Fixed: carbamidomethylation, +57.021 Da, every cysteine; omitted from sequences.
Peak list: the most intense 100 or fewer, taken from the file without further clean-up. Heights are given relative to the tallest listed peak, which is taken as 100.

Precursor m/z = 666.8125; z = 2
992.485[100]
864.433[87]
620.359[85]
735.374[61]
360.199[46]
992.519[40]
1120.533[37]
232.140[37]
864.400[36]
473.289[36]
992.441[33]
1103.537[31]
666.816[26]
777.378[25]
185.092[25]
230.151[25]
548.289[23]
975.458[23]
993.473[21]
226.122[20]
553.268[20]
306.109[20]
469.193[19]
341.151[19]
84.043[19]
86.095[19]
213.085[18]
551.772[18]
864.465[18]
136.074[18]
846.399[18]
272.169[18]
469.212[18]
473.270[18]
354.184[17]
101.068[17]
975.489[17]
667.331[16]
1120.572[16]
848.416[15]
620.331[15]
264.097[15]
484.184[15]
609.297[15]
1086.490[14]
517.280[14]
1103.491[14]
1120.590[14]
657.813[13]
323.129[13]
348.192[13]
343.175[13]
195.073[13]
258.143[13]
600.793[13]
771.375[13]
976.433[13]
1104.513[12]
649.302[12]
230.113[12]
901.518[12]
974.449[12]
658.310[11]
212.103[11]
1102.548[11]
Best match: DPQQEDFLQGR, probability 0.99
Mods: none | Molecular formula: C56H85N17O21 | Share of listed intensity explained: 54% | Cleavages seen: 9 of 10 | Protein: E3 ubiquitin-protein ligase UBR4 (UBR4, Q5T4S7) | Protein's organism: Homo sapiens | Precursor neutral mass: 1331.610 Da | Order not shown by the fragments: G10-R11
Assigned peaks: 84.04: immonium E-H2O, 86.10: immonium L/I, 185.09: a2, 195.07: b2-H2O, 213.09: b2, 232.14: y2, 323.13: b3-H2O, 341.15: b3, 343.18: y3-NH3, 360.20: y3, 469.21: b4, 473.29: y4, 551.77: y9-H2O 2+, 600.79: y10-NH3 2+, 609.30: y10 2+, 620.36: y5, 657.81: precursor-H2O 2+, 658.31: precursor-H2O 2+ M+1, 666.82: precursor 2+, 735.37: y6, 846.40: y7-H2O, 864.43: y7, 975.46: y8-NH3, 992.49: y8, 1102.55: y9-H2O, 1103.49: y9-NH3, 1120.53: y9

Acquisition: The biological material was derived from Homo sapiens. Sample details: material: induced pluripotent stem cells; strain: 32R1-P32. The peptides result from digestion with trypsin. The data come from TripleTOF 5600.